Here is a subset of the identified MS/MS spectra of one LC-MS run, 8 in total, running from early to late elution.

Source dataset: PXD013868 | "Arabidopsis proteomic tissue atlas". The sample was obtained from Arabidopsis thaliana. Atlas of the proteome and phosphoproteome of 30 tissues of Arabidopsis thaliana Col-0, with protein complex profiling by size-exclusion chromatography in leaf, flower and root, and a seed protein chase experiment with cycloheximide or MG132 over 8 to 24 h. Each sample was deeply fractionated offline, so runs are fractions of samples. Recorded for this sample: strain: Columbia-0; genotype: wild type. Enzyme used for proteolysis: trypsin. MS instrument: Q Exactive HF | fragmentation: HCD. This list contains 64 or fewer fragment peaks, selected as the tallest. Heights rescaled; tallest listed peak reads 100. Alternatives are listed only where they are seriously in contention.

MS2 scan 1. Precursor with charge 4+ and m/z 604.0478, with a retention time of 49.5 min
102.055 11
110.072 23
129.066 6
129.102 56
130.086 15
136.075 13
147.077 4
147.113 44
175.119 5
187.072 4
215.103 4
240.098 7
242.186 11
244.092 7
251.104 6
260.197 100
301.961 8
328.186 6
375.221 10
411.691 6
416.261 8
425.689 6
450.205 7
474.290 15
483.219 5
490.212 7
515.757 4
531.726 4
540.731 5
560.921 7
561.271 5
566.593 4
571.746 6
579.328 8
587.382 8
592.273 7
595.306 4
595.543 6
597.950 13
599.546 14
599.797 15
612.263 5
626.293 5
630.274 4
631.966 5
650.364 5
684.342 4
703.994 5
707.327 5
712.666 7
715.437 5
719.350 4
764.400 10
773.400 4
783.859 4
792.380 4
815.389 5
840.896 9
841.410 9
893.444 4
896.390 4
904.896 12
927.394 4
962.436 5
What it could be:
* EQKDETHETVKEEDQIVDIK	0.90
Modifications: none | Monoisotopic mass: 2412.1656 Da | Bond coverage: 9 of 19
Peak annotations: 147.113 y1; 260.197 y2; 375.221 y3; 474.290 y4; 587.382 y5; 715.437 y6; 773.400 y13^2+; 595.306 y15^3+; 719.350 y18^3+; 630.274 b5; 129.102 y1-H2O; 130.086 y1-NH3; 242.186 y2-H2O; 764.400 y13-H2O^2+; 240.098 b2-H2O; 483.219 b4-H2O; 612.263 b5-H2O; 425.689 b7-H2O^2+; 490.212 b8-H2O^2+; 540.731 b9-H2O^2+; 783.859 b13-NH3^2+; 904.896 b15-H2O^2+; 102.055 a1; 599.546 precursor-H2O^4+; 599.797 precursor-NH3^4+; 215.103 VD internal; 244.092 DQ internal; 328.186 IVD internal; 110.072 imm(H)

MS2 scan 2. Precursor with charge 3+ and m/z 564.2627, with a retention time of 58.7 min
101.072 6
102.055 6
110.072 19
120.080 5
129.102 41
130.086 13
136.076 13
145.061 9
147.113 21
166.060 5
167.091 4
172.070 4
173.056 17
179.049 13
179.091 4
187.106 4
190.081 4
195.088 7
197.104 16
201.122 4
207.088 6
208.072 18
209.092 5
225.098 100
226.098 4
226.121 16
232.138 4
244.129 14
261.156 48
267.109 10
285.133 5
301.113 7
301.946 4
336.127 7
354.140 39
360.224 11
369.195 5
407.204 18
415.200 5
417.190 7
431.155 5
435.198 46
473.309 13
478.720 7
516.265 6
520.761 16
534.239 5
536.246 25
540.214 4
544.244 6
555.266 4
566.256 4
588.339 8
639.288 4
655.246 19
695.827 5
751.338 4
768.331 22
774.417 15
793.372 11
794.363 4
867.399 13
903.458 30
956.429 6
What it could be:
* DGQLFHEM(+15.99)IQEAEK	0.90
Modifications: oxidation on M8 | Monoisotopic mass: 1689.7668 Da | Bond coverage: 5 of 13
Peak annotations: 147.113 y1; 639.288 y10^2+; 695.827 y11^2+; 173.056 b2; 301.113 b3; 544.244 b9^2+; 129.102 y1-H2O; 130.086 y1-NH3; 145.061 a2; 101.072 imm(Q); 102.055 imm(E); 110.072 imm(H); 120.080 imm(F)

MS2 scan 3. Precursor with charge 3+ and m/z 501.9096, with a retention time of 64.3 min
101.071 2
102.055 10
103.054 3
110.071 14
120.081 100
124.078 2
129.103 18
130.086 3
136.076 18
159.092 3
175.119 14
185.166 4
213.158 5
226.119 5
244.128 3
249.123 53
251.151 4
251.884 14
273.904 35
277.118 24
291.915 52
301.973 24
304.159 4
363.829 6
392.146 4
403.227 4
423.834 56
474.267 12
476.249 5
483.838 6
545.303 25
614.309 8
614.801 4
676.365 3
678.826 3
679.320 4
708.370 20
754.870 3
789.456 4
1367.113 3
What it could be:
* FEFEDKYAAVER	0.99
Modifications: none | Monoisotopic mass: 1502.7042 Da | Bond coverage: 9 of 11
Peak annotations: 175.119 y1; 304.159 y2; 403.227 y3; 474.267 y4; 545.303 y5; 708.370 y6; 476.249 y8^2+; 614.309 y10^2+; 678.826 y11^2+; 277.118 b2; 249.123 a2; 244.128 DK internal; 392.146 FED internal; 102.055 imm(E); 120.081 imm(F); 136.076 imm(Y)

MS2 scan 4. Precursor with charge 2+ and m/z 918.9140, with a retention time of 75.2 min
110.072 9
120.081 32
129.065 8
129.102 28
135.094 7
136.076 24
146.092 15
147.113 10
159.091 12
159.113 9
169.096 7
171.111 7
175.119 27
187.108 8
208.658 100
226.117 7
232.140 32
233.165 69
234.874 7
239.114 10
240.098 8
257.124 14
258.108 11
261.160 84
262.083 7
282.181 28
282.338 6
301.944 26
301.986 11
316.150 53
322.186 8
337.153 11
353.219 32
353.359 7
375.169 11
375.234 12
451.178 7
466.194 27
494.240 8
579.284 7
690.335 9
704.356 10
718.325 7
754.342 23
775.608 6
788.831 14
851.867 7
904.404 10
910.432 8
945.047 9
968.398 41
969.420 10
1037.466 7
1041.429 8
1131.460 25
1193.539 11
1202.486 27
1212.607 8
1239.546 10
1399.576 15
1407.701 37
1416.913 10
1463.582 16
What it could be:
* LFIGGM(+15.99)AYSM(+15.99)DEDSLR	0.90
Modifications: oxidation on M6 and oxidation on M10 | Monoisotopic mass: 1835.8070 Da | Bond coverage: 7 of 15
Peak annotations: 175.119 y1; 375.234 y3; 968.398 y8; 1131.460 y9; 1202.486 y10; 1463.582 y13; 788.831 y14^2+; 261.160 b2; 904.404 y8-CH4SO; 1399.576 y13-CH4SO; 233.165 a2; 262.083 GGM(+15.99) internal; 316.150 DSL internal; 375.169 IGGM(+15.99) internal; 120.081 imm(F); 136.076 imm(Y)

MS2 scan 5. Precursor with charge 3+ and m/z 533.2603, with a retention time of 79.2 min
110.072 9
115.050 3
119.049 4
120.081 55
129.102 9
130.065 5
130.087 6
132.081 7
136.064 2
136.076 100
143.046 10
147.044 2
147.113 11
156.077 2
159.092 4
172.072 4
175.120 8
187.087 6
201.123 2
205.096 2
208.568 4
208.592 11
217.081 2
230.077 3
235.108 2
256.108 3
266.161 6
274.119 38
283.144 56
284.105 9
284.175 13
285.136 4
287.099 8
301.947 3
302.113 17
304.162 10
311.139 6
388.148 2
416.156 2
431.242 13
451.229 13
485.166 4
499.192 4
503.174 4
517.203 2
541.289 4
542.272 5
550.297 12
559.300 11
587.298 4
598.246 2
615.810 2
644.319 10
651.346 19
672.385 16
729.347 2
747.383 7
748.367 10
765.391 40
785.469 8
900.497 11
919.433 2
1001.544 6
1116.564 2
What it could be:
* YFGGGDTDLLQFHK	0.99
Modifications: none | Monoisotopic mass: 1596.7573 Da | Bond coverage: 12 of 13
Peak annotations: 147.113 y1; 284.175 y2; 431.242 y3; 559.300 y4; 672.385 y5; 785.469 y6; 900.497 y7; 1001.544 y8; 1116.564 y9; 587.298 y10^2+; 615.810 y11^2+; 644.319 y12^2+; 311.139 b2; 129.102 y1-H2O; 130.087 y1-NH3; 266.161 y2-H2O; 541.289 y4-H2O; 542.272 y4-NH3; 283.144 a2; 115.050 GG internal; 172.072 GGG internal; 205.096 FG internal; 217.081 DT internal; 230.077 GGD internal; 285.136 FH internal; 287.099 GGGD internal; 110.072 imm(H); 120.081 imm(F); 136.076 imm(Y)
Likely interfering peptide: DWNTVFER (2+), giving 175.120 y1; 302.113 b2; 304.162 y2; 416.156 b3; 451.229 y3; 517.203 b4; 550.297 y4; 651.346 y5; 765.391 y6

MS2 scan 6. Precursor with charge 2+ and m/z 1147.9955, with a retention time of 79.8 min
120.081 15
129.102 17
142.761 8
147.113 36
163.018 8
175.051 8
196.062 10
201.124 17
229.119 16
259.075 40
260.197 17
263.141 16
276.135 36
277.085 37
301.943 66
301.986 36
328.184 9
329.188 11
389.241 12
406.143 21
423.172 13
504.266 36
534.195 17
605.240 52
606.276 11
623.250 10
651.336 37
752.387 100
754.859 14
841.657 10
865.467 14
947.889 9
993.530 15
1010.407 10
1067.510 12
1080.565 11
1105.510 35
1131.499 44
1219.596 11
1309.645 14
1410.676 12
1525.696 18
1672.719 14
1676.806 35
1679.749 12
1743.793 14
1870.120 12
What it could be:
* EM(+15.99)FQAM(+15.99)DTDNSGAITFDELK	0.99
Modifications: oxidation on M2 and oxidation on M6 | Monoisotopic mass: 2293.9719 Da | Bond coverage: 15 of 19
Peak annotations: 147.113 y1; 260.197 y2; 389.241 y3; 504.266 y4; 651.336 y5; 752.387 y6; 865.467 y7; 993.530 y9; 1080.565 y10; 1309.645 y12; 1410.676 y13; 1525.696 y14; 1672.719 y15; 1743.793 y16; 277.085 b2; 623.250 b5; 129.102 y1-H2O; 259.075 b2-H2O; 406.143 b3-H2O; 534.195 b4-H2O; 605.240 b5-H2O; 276.135 FQ internal; 423.172 M(+15.99)FQ internal; 120.081 imm(F)

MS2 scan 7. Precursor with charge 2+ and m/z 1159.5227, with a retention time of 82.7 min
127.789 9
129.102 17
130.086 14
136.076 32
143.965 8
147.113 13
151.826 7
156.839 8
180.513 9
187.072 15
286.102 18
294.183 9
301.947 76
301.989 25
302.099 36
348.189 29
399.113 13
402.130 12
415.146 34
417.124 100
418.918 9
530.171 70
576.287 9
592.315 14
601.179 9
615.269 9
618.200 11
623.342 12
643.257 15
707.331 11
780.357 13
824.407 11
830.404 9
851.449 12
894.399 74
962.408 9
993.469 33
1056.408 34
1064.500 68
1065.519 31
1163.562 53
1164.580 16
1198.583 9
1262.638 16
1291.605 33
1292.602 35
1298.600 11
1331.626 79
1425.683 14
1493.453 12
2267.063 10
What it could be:
* NDGDSEFQYVVAVNGM(+15.99)DIGSGK	0.90
Modifications: oxidation on M16 | Monoisotopic mass: 2317.0169 Da | Bond coverage: 11 of 21
Peak annotations: 147.113 y1; 348.189 y4; 780.357 y8; 894.399 y9; 993.469 y10; 1064.500 y11; 1163.562 y12; 1262.638 y13; 1425.683 y14; 402.130 b4; 618.200 b6; 1056.408 b9; 129.102 y1-H2O; 130.086 y1-NH3; 830.404 y9-CH4SO; 601.179 b6-NH3; 136.076 imm(Y)

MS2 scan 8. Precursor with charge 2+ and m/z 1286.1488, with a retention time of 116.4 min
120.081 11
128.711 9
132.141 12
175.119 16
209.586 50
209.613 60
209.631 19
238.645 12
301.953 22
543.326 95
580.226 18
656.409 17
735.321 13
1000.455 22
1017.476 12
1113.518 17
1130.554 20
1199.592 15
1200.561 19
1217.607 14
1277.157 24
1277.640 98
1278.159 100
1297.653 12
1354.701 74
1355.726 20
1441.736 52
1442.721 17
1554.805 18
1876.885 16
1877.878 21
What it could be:
* QELFFSHQLSPGSYFFLPLGTR	0.90
Modifications: none | Monoisotopic mass: 2570.2958 Da | Bond coverage: 6 of 21
Peak annotations: 175.119 y1; 543.326 y5; 656.409 y6; 1354.701 y12; 1441.736 y13; 1554.805 y14; 1017.476 b8; 1130.554 b9; 1217.607 b10; 735.321 b6-NH3; 1000.455 b8-NH3; 1113.518 b9-NH3; 1199.592 b10-H2O; 1200.561 b10-NH3; 1277.157 precursor-H2O^2+; 1277.640 precursor-NH3^2+; 120.081 imm(F)